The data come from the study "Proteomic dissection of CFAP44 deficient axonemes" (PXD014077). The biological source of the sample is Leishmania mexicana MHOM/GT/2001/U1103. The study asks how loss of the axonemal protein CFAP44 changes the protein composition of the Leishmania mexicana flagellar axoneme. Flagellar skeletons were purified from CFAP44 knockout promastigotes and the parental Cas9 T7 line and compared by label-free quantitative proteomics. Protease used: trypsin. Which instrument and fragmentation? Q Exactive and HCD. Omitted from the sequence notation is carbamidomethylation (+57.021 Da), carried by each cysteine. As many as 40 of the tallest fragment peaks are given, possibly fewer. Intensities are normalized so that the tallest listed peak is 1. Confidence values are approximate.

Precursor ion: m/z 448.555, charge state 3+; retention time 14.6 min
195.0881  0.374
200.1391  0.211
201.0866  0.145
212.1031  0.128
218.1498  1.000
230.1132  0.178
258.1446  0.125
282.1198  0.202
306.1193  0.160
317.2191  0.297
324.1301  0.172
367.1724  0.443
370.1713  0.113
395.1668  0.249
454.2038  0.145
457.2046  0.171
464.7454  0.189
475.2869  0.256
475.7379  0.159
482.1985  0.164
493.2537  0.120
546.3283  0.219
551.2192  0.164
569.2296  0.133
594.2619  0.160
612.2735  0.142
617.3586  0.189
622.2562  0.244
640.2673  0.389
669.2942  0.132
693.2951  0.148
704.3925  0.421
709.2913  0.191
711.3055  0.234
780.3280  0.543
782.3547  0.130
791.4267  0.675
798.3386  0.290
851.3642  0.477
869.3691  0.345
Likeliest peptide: SAAEGHSSAASAVAK
Match probability: 99%
PTMs: none
Molecular formula: C54H90N18O22
Calculated mass: 1342.6477 Da
Intensity explained: 78%
Organism: Leishmania mexicana
Measured neutral mass: 1342.643 Da
Peptide ends: one end was not made by the enzyme
Peak identities: internal GH 195.0881 | y2-H2O 200.1391 | internal AE 201.0866 | b3-H2O 212.1031 | y2 218.1498 | b3 230.1132 | internal SAV 258.1446 | internal GHS 282.1198 | internal EGH-H2O 306.1193 | y3 317.2191 | internal EGH 324.1301 | internal AEGH 395.1668 | y10++ 464.7454 | y5 475.2869 | y11++ 493.2537 | y6 546.3283 | a7 612.2735 | y7 617.3586 | b7-H2O 622.2562 | b7 640.2673 | y8 704.3925 | b8-H2O 709.2913 | b9-H2O 780.3280 | y9 791.4267 | b9 798.3386 | b10-H2O 851.3642 | b10 869.3691